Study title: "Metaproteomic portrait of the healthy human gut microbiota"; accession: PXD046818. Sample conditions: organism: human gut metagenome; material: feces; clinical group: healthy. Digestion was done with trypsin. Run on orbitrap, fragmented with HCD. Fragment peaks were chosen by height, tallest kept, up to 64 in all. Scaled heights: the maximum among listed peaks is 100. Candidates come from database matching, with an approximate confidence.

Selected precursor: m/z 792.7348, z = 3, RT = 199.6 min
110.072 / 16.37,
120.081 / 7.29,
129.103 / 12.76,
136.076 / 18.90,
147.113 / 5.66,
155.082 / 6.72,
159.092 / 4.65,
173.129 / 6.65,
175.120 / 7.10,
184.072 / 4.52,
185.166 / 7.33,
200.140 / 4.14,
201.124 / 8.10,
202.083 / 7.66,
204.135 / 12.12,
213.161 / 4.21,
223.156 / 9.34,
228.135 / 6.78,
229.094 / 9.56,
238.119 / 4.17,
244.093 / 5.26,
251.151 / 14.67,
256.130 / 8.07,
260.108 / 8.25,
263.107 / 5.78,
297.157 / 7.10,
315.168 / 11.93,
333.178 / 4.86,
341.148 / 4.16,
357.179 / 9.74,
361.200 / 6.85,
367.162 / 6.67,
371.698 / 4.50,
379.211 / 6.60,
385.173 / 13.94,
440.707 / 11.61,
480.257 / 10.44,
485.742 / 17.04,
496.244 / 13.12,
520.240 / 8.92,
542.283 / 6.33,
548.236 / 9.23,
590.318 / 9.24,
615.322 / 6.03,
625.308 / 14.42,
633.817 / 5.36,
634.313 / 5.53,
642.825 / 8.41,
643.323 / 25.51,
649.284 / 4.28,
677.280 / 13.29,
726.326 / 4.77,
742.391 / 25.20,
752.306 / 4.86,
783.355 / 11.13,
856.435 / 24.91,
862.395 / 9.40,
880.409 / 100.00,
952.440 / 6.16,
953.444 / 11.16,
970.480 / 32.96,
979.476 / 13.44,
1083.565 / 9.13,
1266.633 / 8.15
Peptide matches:
1. HLQTYVNNLNSLVPGTEYEGK	99%
Molecular formula: C105H162N28O35
Precursor error: +2.9 ppm
Backbone bonds with an ion: 17 of 20
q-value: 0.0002
Precursor neutral mass: 2375.183 Da
Order not fixed by the main ion series: H1-L2, N10-S11, T16-E17
Peak labels:
- imm H, 110.072
- y1-H2O, 129.103
- imm Y, 136.076
- y1, 147.113
- int(PG), 155.082
- int(SL-CO), 173.129
- int(NS-H2O), 184.072
- int(LV-CO), 185.166
- int(NL-CO), 200.140
- int(SL), 201.124
- int(NS), 202.083
- y2, 204.135
- int(LV), 213.161
- a2, 223.156
- int(NL), 228.135
- int(NN), 229.094
- int(PGT-H2O), 238.119
- b2, 251.151
- int(PGT), 256.130
- y3-H2O, 315.168
- y3, 333.178
- b3-H2O, 361.200
- b6^2+, 371.698
- b3, 379.211
- int(PGTE), 385.173
- y8^2+, 440.707
- b4, 480.257
- b8^2+, 485.742
- y4, 496.244
- b9^2+, 542.283
- int(PGTEY), 548.236
- b5-H2O, 625.308
- b11-H2O^2+, 633.817
- b11-NH3^2+, 634.313
- b11^2+, 642.825
- b5, 643.323
- int(PGTEYE), 677.280
- y6, 726.326
- b6, 742.391
- y7, 783.355
- b7, 856.435
- y8-H2O, 862.395
- y8, 880.409
- b8-NH3, 953.444
- b8, 970.480
- y9, 979.476
- b9, 1083.565
- b11-H2O, 1266.633